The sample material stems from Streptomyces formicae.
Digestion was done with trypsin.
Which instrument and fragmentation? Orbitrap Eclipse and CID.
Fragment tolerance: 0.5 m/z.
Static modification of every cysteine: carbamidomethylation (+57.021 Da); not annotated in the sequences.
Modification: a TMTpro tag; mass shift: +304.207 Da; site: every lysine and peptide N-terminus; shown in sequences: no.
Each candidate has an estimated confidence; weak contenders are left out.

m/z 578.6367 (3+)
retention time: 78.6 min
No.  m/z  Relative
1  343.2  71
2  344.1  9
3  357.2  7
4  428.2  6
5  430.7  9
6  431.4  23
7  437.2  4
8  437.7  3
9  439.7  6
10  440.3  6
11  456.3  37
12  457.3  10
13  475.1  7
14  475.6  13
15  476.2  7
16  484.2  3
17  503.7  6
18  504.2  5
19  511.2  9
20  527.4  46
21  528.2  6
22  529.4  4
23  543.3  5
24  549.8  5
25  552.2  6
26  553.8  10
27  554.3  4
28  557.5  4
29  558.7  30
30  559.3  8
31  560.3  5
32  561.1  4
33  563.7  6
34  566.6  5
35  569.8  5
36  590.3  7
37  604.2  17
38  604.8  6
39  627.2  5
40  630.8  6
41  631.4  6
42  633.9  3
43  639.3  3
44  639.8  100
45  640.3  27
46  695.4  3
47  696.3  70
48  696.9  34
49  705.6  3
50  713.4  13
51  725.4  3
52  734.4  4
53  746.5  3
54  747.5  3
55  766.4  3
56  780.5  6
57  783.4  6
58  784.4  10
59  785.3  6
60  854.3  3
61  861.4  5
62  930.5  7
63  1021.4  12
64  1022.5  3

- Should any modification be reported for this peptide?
  No.

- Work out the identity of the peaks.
  343.2 -> y3 +PAR, 456.3 -> y4 +L, 527.4 -> y5 +A, 713.4 -> y6 +W, 357.2 -> y6++, 437.2 -> y7++ +C, 552.2 -> y9++ +DD, 631.4 -> b3 +VNL, 746.5 -> b4 +D, 861.4 -> b5 +D, 431.4 -> b5++, 1021.4 -> b6 +C, 511.2 -> b6++, 604.2 -> b7++ +W, 639.8 -> b8++ +A, 696.3 -> b9++ +L, 457.3 -> y4 13C, 528.2 -> y5 13C, 1022.5 -> b6 13C

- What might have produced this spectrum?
  VNLDDCWALPAR, 0.99

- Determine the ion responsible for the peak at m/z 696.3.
  That peak, m/z 696.3, is b9++: the first 9 residues (VNLDDCWAL), charge 2+.

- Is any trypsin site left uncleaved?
  No, none.

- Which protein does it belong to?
  Alpha-galactosidase (KY5_0888, A0A291Q335), residues 110 to 121.

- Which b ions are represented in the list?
  b3, b4, b5, b6, b7, b8 and b9.